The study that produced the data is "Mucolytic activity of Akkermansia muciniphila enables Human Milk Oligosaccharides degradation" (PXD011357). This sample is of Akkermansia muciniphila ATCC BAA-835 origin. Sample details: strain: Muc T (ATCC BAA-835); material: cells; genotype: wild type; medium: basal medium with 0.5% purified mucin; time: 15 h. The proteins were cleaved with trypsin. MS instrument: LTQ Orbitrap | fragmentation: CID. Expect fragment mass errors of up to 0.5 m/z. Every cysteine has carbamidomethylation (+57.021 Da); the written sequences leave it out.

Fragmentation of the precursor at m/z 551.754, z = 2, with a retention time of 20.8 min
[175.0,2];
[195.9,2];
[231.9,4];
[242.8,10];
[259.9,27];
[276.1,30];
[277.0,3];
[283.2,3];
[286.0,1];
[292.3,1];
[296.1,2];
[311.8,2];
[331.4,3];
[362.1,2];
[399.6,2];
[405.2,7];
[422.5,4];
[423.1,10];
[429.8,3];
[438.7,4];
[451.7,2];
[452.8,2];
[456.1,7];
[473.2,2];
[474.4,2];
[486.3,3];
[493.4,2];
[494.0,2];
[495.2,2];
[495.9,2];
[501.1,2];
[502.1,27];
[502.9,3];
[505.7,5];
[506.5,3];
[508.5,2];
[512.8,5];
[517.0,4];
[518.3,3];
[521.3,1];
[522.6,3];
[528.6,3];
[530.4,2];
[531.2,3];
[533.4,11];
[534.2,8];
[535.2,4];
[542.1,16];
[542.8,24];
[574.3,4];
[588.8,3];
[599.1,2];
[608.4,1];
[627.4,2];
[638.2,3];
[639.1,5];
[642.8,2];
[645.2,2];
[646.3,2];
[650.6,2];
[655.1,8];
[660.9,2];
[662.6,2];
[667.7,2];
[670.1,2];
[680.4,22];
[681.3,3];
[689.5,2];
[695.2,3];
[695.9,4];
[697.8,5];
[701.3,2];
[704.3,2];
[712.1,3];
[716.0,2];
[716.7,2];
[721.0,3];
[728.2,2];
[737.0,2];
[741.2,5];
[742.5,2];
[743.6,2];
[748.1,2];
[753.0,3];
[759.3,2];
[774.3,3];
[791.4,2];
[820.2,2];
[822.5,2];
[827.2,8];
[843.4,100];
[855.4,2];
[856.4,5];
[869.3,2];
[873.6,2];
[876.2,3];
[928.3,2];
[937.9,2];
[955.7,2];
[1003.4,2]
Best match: VCYQFETR - 99%
Modifications: only the fixed ones; Molecular formula: C48H71N13O15S; Calculated mass: 1101.4913 Da; Matched intensity: 50%; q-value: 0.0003; Stretches of unproven order: Q4-E6
Matched peaks: [(175.0, "y1"), (259.9, "b2"), (276.1, "y2"), (423.1, "b3"), (502.1, "y7++"), (533.4, "b4-H2O"), (542.8, "p-H2O++"), (680.4, "y5"), (827.2, "b6"), (843.4, "y6"), (928.3, "b7")]